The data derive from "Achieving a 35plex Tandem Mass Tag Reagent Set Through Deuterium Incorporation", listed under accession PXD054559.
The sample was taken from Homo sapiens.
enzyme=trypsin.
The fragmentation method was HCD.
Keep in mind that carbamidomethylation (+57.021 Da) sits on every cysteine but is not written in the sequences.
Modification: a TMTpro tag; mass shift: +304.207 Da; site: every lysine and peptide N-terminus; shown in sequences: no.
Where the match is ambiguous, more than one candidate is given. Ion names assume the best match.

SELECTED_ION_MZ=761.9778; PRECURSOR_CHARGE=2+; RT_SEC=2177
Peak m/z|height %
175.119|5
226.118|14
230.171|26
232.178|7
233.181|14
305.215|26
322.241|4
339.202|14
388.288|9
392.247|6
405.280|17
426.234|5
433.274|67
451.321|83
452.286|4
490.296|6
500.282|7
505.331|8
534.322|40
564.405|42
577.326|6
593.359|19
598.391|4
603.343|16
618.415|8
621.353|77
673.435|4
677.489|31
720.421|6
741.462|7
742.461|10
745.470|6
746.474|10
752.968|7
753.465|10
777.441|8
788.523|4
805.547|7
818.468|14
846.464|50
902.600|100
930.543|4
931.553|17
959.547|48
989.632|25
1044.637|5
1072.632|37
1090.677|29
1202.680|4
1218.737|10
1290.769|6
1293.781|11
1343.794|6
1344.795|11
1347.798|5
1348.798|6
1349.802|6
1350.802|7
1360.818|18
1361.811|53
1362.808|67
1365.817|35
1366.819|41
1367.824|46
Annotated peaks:
451.32,y1
564.41,y2
677.49,y3
805.55,y4
902.60,y5
989.63,y6
1090.68,y7
433.27,b1
534.32,b2
621.35,b3
846.46,b5
959.55,b6
1072.63,b7
788.52,y4-NH3
603.34,b3-H2O
405.28,a1
593.36,a3
818.47,a5
931.55,a6
1044.64,a7
752.97,parent-H2O 2+
753.47,parent-NH3 2+
226.12,internal PQ
339.20,internal PQL
426.23,internal SPQL
452.29,internal PQLL
305.22,whole tag
Putative peptide: QTSPQLLK [99%]
Modified residues: only the fixed ones | Elemental formula: C56[13C]14H121N13[15N]4O19 | Monoisotopic mass: 1521.9376 Da | Mass error: +2.3 ppm | Share of listed intensity explained: 62% | Backbone bonds with an ion: 7 of 7 | Source protein: Probable E3 ubiquitin-protein ligase HERC4 (HERC4, Q5GLZ8) | Observed mass: 1521.941 Da | Order taken from the database: none